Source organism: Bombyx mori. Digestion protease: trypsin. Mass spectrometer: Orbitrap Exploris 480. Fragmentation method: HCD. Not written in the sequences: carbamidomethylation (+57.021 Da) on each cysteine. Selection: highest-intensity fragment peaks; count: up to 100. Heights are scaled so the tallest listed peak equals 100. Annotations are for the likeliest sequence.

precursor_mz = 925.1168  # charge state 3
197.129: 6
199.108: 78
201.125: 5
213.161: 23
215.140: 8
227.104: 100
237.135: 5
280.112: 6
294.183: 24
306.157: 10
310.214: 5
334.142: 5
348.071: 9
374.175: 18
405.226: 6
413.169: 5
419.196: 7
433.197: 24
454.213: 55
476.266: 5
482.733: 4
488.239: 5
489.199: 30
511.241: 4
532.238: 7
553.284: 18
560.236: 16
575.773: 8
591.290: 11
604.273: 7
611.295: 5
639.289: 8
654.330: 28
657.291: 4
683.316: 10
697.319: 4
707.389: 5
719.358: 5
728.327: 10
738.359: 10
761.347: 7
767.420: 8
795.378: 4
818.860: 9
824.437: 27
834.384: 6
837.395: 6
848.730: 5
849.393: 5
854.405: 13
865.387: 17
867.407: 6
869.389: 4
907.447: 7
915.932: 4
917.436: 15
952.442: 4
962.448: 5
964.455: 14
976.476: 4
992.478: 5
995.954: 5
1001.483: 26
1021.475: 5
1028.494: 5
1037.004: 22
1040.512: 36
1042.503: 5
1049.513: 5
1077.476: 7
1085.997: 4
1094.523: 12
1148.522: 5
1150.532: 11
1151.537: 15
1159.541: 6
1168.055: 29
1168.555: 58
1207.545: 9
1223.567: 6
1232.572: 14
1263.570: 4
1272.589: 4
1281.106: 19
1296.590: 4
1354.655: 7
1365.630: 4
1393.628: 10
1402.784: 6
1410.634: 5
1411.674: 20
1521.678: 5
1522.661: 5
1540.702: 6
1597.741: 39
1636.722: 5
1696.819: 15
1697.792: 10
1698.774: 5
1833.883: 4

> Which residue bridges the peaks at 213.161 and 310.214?
gap=97.053; residue=proline (P); residue mass=97.053

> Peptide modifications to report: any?
Negative.

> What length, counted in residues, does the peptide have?
25 residues long.

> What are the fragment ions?
ion	m/z
y2	294.183
y3	454.213
y4	553.284
y5	654.330
y6	767.420
y7	824.437
y9	1040.512
y11	1354.655
y12	1411.674
y13	1540.702
y14	1597.741
y15	1696.819
y16	1833.883
y16 2+	917.436
y18 2+	1001.483
y19 2+	1037.004
y20 2+	1094.523
y21 2+	1168.055
y22 2+	1232.572
y23 2+	1281.106
y23 3+	854.405
b2	213.161
b3	310.214
y10-NH3	1151.537
y18-H2O 2+	992.478
y19-NH3 2+	1028.494
y20-NH3 2+	1085.997
y21-NH3 2+	1159.541
y22-H2O 2+	1223.567
y23-NH3 2+	1272.589
b17-H2O 2+	915.932
int(LT-H2O)	197.129
int(PE-CO)	199.108
int(TV)	201.125
int(LT)	215.140
int(PE)	227.104
int(HV)	237.135
int(PAH)	306.157
int(FDA)	334.142
int(PEF)	374.175
int(PAHV)	405.226
int(PEFD)	489.199
int(PEFDA)	560.236
int(PAHVGE)	591.290
int(PEFDAP)	657.291
y21 2+ 13C	1168.555

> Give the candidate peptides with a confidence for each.
VLPEFDAPAHVGEGWQDTGLTVCFK (confidence 99%)